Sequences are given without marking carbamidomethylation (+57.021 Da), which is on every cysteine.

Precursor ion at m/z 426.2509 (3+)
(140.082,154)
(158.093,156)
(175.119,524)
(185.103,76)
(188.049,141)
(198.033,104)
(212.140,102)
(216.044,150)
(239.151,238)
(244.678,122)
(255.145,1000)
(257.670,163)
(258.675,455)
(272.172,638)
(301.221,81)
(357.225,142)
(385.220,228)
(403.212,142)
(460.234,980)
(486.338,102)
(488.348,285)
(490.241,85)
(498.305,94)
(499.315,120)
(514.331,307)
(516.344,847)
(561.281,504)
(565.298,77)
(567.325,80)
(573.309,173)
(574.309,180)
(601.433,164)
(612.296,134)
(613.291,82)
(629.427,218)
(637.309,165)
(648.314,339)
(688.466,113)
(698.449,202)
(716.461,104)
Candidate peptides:
1. [+32.0564]-VRVELSTGMPR	high
Molecular formula: C54H93[2H]4N17O16S | Precursor mass error: +3.0 ppm | Bonds covered: 8 of 10 | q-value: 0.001 | Protein: Serine/arginine-rich splicing factor 7 (Srsf7, Q8BL97) | Residues: 106-116 | Measured neutral mass: 1275.731 Da
Peak identities:
mz,ion
175.119,y1
272.172,y2
403.212,y3
460.234,y4
561.281,y5
648.314,y6
573.309,y10^2
516.344,b4
258.675,b4^2
629.427,b5
716.461,b6
158.093,y1-NH3
255.145,y2-NH3
499.315,b4-NH3
698.449,b6-H2O
488.348,a4
601.433,a5
688.466,a6
385.220,int RVE
498.305,int RVEL

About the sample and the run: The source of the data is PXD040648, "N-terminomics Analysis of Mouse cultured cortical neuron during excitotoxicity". organism=Mus musculus. RIPA lysates, acetone precipitation, reduction/alkylation, light/heavy formaldehyde dimethylation, 1:1 mixing, trypsin digestion, polyglycerol-aldehyde negative selection of N-terminal peptides (TAILS), SDB-RPS desalting, fractionation, LC-MS/MS on LTQ-Orbitrap. Recorded for this sample: strain: C57BL/6; material: primary cortical neurons (embryonic, 7 days in vitro); medium: neurobasal medium with B27; extract: N-terminal peptide enrichment (TAILS); fraction: fraction 2. Peptides were produced with trypsin as the protease. MS/MS on LTQ Orbitrap, fragmentation by HCD.